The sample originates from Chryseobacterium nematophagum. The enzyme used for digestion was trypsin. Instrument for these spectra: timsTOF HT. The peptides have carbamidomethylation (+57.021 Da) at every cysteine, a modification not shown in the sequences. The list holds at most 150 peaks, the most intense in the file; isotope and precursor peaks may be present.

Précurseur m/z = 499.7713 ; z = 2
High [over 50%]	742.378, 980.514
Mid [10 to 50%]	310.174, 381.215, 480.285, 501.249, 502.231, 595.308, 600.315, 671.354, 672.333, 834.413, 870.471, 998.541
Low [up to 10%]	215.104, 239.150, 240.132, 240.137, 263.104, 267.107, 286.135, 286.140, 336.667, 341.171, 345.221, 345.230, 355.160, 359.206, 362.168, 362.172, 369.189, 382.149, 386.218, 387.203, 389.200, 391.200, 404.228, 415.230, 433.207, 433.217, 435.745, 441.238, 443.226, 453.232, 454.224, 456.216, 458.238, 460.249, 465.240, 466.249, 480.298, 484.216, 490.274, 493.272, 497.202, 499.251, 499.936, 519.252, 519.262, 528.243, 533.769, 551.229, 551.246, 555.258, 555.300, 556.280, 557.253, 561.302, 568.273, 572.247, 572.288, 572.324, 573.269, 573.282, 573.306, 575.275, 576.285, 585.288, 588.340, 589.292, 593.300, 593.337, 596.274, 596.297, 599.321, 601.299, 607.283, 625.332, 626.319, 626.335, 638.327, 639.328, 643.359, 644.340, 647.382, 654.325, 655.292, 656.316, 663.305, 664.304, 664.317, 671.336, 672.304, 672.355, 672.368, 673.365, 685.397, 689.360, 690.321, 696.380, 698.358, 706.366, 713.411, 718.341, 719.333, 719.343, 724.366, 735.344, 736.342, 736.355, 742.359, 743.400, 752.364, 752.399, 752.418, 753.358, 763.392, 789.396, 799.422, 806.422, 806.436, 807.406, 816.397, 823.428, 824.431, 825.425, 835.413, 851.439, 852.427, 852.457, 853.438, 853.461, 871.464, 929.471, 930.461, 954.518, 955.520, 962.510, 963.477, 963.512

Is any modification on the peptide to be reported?
No, there is none to report.

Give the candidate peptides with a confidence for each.
QKFDVAYK
Confidence: 99%
Other possibilities: none

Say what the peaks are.
310.174 y(2) +YK
381.215 y(3) +A
480.285 y(4) +V
595.308 y(5) +D
742.378 y(6) +F
870.471 y(7) +K
435.745 y(7)^2
404.228 b(3) +QKF
519.262 b(4) +D
689.360 b(6) +VA
852.427 b(7) +Y
724.366 y(6)-H2O
852.457 y(7)-H2O
853.438 y(7)-NH3
239.150 b(2)-H2O
240.132 b(2)-NH3
386.218 b(3)-H2O
387.203 b(3)-NH3
502.231 b(4)-NH3
600.315 b(5)-H2O
601.299 b(5)-NH3
671.354 b(6)-H2O
672.333 b(6)-NH3
336.667 b(6)-NH3^2
834.413 b(7)-H2O
824.431 a(7)
215.104 DV internal
263.104 FD internal
286.140 DVA internal
362.172 FDV internal
391.200 KFD internal
433.207 FDVA internal
672.355 b(6)-H2O M+1
835.413 b(7)-H2O M+1

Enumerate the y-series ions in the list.
y2, y3, y4, y5, y6 and y7.

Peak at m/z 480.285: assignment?
That's y(4) at m/z 480.285, in other words the last 4 residues (VAYK), charge 1+.